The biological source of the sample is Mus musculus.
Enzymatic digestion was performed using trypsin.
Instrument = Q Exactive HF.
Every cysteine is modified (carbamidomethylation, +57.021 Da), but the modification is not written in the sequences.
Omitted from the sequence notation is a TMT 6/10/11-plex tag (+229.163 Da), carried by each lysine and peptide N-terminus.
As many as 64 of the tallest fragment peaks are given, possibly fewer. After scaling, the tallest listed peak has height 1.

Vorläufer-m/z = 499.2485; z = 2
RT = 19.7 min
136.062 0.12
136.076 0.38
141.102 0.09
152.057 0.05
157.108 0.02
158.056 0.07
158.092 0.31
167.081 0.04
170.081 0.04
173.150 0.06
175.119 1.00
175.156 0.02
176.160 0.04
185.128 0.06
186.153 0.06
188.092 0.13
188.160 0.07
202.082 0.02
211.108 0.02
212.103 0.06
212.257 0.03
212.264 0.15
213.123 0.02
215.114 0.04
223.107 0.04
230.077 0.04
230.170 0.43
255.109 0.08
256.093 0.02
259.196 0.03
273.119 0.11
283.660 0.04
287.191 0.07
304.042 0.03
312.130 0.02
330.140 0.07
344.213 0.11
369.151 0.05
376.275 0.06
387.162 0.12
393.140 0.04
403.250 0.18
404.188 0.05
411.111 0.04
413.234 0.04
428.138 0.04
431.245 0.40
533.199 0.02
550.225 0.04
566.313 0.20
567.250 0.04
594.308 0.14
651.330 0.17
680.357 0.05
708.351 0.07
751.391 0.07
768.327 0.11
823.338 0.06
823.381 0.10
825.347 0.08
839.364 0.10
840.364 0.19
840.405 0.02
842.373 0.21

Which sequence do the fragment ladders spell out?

Precursor at m/z 499.2485 and 2+, hence neutral mass 996.482 Da.

y-ion ladder, read starting at the C-terminus, from H2O plus a proton (19.018):
y1 175.119: +156.101 = R
y? 404.188: +229.069 = a gap consistent with D + N
y? 567.250: +163.062 = Y
Gap between the last y ion and the whole peptide (MH+): 430.24 = a gap consistent with N + S, after taking off the terminal +229.16

For the b series, read from the N-terminus and start from a proton (1.007):
b1 287.191: +286.184 = G with the terminal +229.16
b2 344.213: +57.022 = G
b3 431.245: +87.032 = S
b4 594.308: +163.063 = Y
b5 651.330: +57.022 = G
b6 708.351: +57.021 = G
b7 823.381: +115.030 = D
Remaining mass between the last b ion and MH+ - H2O: 156.10 = R

The matching sequence is GGSYGGDR, which has a calculated mass of 996.483 Da.

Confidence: 99%
Peaks accounted for:
175.119	y1
404.188	y4
567.250	y5
287.191	b1
344.213	b2
431.245	b3
594.308	b4
651.330	b5
708.351	b6
823.381	b7
157.108	y1-H2O
158.092	y1-NH3
273.119	y2-NH3
330.140	y3-NH3
387.162	y4-NH3
550.225	y5-NH3
413.234	b3-H2O
259.196	a1
403.250	a3
566.313	a4
680.357	a6
230.077	internal GGD
393.140	internal YGGD
136.076	Imm-Y
230.170	tag ion